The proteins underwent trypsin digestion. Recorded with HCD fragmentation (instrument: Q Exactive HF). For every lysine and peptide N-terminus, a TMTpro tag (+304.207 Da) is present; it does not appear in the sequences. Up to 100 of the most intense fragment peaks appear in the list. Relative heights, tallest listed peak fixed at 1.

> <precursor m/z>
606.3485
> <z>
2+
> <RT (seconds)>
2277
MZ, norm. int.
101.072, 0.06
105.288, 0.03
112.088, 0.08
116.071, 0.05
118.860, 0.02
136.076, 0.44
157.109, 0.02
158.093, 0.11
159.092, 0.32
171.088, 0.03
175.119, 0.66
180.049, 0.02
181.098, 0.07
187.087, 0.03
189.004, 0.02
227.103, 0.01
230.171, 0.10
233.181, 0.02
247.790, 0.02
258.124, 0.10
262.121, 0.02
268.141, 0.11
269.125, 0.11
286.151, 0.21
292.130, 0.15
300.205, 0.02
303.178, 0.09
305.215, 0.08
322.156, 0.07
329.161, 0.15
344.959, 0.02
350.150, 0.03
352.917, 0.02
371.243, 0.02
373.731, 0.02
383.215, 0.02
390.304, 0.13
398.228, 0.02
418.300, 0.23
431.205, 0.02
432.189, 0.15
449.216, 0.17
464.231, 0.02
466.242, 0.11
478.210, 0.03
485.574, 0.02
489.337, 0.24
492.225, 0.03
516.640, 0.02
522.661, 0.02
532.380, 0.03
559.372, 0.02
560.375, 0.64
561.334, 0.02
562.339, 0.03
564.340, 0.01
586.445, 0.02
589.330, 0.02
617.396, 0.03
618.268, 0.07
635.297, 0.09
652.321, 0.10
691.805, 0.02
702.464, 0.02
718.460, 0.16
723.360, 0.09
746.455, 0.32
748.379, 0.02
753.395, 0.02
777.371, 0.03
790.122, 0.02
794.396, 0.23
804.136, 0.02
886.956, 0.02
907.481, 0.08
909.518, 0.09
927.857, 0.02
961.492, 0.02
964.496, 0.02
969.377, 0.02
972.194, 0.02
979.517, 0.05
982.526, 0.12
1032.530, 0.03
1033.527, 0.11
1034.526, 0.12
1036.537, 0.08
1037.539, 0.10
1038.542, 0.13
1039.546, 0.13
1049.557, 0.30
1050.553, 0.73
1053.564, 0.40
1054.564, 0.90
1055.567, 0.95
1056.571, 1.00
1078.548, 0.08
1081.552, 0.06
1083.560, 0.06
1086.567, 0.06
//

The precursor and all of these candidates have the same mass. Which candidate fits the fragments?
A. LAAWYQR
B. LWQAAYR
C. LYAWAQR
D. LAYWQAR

Select A (LAAWYQR). Compare the matched b and y ions: 11 for A, 3 for B, 5 for C and 5 for D.

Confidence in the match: 0.99
Labelled peaks: {"175.119": "y1", "560.375": "b3", "136.076": "imm. Y", "746.455": "b4", "159.092": "imm. W", "489.337": "b2", "794.396": "y6", "418.300": "b1", "286.151": "y2-NH3", "449.216": "y3-NH3", "718.460": "a4", "329.161": "internal-AAW", "390.304": "a1", "466.242": "y3", "158.093": "y1-NH3", "652.321": "y4", "723.360": "y5", "635.297": "y4-NH3", "303.178": "y2", "909.518": "b5", "305.215": "intact tag", "112.088": "imm. R-NH3", "101.072": "imm. Q", "492.225": "internal-AAWY", "478.210": "internal-WYQ", "532.380": "a3", "777.371": "y6-NH3", "157.109": "y1-H2O"}